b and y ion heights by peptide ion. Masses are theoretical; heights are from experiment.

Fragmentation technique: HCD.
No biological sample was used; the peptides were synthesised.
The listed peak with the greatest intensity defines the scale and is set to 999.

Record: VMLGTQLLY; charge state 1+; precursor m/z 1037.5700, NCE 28
[182.081,10] [y1]
[231.116,100] [b2]
[295.165,40] [y2]
[344.200,100] [b3]
[401.222,50] [b4]
[408.249,20] [y3]
[502.269,100] [b5]
[536.308,110] [y4]
[630.328,559] [b6]
[637.356,20] [y5]
[694.377,20] [y6]
[743.412,999] [b7]
[807.461,150] [y7]
[856.496,380] [b8]
[938.502,10] [y8]

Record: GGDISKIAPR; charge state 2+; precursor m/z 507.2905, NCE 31
[115.050,30] [b2]
[175.119,60] [y1]
[230.077,320] [b3]
[272.172,130] [y2]
[292.698,50] [y5(2+)]
[336.214,130] [y6(2+)]
[343.161,70] [b4]
[343.209,330] [y3]
[392.756,150] [y7(2+)]
[430.193,80] [b5]
[450.269,90] [y8(2+)]
[456.293,529] [y4]
[478.780,60] [y9(2+)]
[558.288,20] [b6]
[584.388,350] [y5]
[671.420,999] [y6]
[742.409,50] [b8]
[784.504,70] [y7]
[899.531,30] [y8]

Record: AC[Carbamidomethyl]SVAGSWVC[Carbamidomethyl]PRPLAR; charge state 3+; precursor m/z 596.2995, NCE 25
[232.075,200] [b2]
[319.107,60] [b3]
[418.175,30] [b4]
[435.242,10] [y7(2+)]
[484.777,10] [y8(2+)]
[577.816,40] [y9(2+)]
[621.332,60] [y10(2+)]
[649.843,490] [y11(2+)]
[685.362,729] [y12(2+)]
[734.896,210] [y13(2+)]
[778.412,999] [y14(2+)]

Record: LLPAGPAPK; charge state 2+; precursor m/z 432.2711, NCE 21
[227.175,120] [b2]
[319.187,999] [y7(2+)]
[469.277,10] [y5]
[637.367,200] [y7]

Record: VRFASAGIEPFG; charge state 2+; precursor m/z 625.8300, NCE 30
[223.108,220] [y2]
[256.177,10] [b2]
[320.160,769] [y3]
[401.732,20] [b8(2+)]
[449.203,30] [y4]
[466.253,30] [b9(2+)]
[474.282,20] [b4]
[514.780,20] [b10(2+)]
[561.314,20] [b5]
[632.352,30] [b6]
[689.373,140] [b7]
[802.457,210] [b8]
[931.500,999] [b9]

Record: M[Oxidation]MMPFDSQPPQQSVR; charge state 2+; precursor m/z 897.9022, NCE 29
[175.119,20] [y1]
[279.083,500] [b2]
[361.219,50] [y3]
[406.225,10] [y7(2+)]
[410.124,529] [b3]
[489.278,50] [y4]
[693.344,150] [y12(2+)]
[714.389,110] [y6]
[758.864,60] [y13(2+)]
[811.442,999] [y7]
[939.501,50] [y8]
[984.362,50] [b8]
[1026.533,170] [y9]
[1141.560,150] [y10]
[1288.628,40] [y11]
[1385.681,769] [y12]
[1516.721,40] [y13]

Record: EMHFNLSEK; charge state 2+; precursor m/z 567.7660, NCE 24
[147.113,130] [y1]
[261.090,30] [b2]
[276.155,50] [y2]
[363.187,100] [y3]
[398.149,170] [b3]
[437.725,999] [y7(2+)]
[476.271,40] [y4]
[503.245,210] [y8(2+)]
[545.218,40] [b4]
[590.314,150] [y5]
[659.261,20] [b5]
[737.383,370] [y6]
[772.345,40] [b6]
[859.377,30] [b7]
[874.442,230] [y7]
[988.419,60] [b8]

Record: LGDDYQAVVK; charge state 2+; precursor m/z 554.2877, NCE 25
[147.113,180] [y1]
[171.113,350] [b2]
[246.181,190] [y2]
[286.140,190] [b3]
[345.250,70] [y3]
[401.167,160] [b4]
[416.287,150] [y4]
[469.235,40] [y8(2+)]
[497.746,30] [y9(2+)]
[544.345,190] [y5]
[564.230,40] [b5]
[692.289,50] [b6]
[707.409,240] [y6]
[763.326,40] [b7]
[822.436,240] [y7]
[862.394,70] [b8]
[937.463,539] [y8]
[961.463,50] [b9]
[994.484,999] [y9]

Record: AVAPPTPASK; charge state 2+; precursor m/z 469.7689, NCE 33
[147.113,20] [y1]
[171.113,609] [b2]
[234.145,30] [y2]
[242.150,120] [b3]
[300.671,70] [y6(2+)]
[349.198,999] [y7(2+)]
[384.716,40] [y8(2+)]
[402.235,260] [y4]
[503.282,30] [y5]
[600.335,579] [y6]
[697.388,659] [y7]
[768.425,230] [y8]